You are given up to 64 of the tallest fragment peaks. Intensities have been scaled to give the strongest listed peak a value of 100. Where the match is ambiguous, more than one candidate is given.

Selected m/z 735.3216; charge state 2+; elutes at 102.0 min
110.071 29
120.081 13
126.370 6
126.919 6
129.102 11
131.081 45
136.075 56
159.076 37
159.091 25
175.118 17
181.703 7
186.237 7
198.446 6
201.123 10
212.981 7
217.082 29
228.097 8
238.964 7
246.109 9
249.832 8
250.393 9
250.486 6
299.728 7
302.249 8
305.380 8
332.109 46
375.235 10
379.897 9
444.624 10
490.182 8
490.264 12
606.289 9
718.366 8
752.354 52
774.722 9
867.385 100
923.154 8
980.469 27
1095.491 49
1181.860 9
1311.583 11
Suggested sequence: SASEDIDFDDLSR, 0.99
Molecular formula: C60H92N16O27
Calculated monoisotopic mass: 1468.6318 Da
Error: -2.1 ppm
Measured neutral mass: 1468.629 Da
Order taken from the database: S1-A2, F8-D9, L11-S12
Assigned peaks:
* 867.39 = y7
* 752.35 = y6
* 1095.49 = y9
* 332.11 = int SED
* 131.08 = a2
* 159.08 = b2
* 217.08 = int SE
* 980.47 = y8
* 175.12 = y1
* 120.08 = imm. F
* 490.26 = y4
* 1311.58 = y11
* 201.12 = int LS
* 375.24 = y3
* 246.11 = b3
* 228.10 = b3-H2O
* 490.18 = b5

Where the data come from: Taxon: Homo sapiens. Experimental condition: strain: OVCAR5; material: exosomes from cell culture; health: epithelial ovarian cancer; method: Q Exactive LC-MS/MS. Fragmentation = HCD.